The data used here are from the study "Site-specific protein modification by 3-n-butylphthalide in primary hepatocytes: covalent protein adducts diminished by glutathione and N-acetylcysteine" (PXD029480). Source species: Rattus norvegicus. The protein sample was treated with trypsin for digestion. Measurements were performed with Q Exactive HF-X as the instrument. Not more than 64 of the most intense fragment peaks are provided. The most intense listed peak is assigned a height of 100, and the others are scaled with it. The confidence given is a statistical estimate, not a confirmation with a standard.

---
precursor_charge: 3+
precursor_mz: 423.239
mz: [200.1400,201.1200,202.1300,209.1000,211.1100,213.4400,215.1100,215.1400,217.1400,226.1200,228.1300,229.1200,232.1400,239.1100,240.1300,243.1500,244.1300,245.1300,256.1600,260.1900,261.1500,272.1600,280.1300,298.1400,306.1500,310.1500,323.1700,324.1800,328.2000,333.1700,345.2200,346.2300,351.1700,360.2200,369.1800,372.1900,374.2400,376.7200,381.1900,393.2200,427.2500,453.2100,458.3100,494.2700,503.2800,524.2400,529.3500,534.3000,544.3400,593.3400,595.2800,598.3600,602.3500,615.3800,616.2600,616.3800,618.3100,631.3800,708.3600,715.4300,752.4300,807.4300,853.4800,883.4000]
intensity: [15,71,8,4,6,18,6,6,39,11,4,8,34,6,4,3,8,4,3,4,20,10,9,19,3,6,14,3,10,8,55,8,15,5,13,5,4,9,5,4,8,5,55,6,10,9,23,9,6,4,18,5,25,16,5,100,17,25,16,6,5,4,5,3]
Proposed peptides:
1) SLDVTHAALVNK, probability 99%
Modified residues: none | Elemental formula: C55H94N16O18 | Intensity explained: 21% | Bonds covered: 7 of 11 | Observed mass: 1266.695 Da | Peptide ends: one end was not made by the enzyme | Stretches of unproven order: S1-L2, D3-V4, A8-L9, N11-K12
Ion assignments:
201.12	b2
244.13	y2-NH3
261.15	y2
298.14	b3-H2O
360.22	y3
376.72	y7++
427.25	y8++
534.30	y10++
544.34	y5
598.36	y6-NH3
615.38	y6
752.43	y7
853.48	y8